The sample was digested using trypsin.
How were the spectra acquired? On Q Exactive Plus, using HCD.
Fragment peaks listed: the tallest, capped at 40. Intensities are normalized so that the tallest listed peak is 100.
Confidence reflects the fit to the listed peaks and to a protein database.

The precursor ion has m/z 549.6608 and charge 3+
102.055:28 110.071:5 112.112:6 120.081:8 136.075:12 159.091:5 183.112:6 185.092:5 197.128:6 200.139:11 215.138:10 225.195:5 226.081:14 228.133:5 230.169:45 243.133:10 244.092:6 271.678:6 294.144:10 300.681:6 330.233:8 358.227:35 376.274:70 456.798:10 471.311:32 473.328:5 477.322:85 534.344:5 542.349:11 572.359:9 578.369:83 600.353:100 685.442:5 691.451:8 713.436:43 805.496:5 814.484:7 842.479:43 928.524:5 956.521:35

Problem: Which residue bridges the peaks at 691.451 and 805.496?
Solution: The spacing of 114.045 matches asparagine (N), whose residue mass is 114.043.

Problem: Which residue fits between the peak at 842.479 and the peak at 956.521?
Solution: It works out to 114.042, which fits asparagine (N) (residue mass 114.043).

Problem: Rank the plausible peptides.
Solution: (tmt)-QLELENLTTK(tmt)
Assignment confidence: 99%

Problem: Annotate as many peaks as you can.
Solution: 376.27 y1; 477.32 y2; 578.37 y3; 691.45 y4; 805.50 y5; 358.23 b1; 471.31 b2; 600.35 b3; 713.44 b4; 842.48 b5; 956.52 b6; 330.23 a1; 572.36 a3; 685.44 a4; 814.48 a5; 928.52 a6; 197.13 int LT-H2O; 200.14 int NL-CO; 215.14 int LT; 226.08 int EN-H2O; 228.13 int NL; 243.13 int LE; 244.09 int EN; 102.06 imm. E; 230.17 whole tag

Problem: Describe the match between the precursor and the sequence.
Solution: m/z (calc) = 549.6625; error = -3.1 ppm.

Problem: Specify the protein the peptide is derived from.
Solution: Tyrosine-protein phosphatase non-receptor type 1 (Ptpn1, P35821), residues 157 to 166.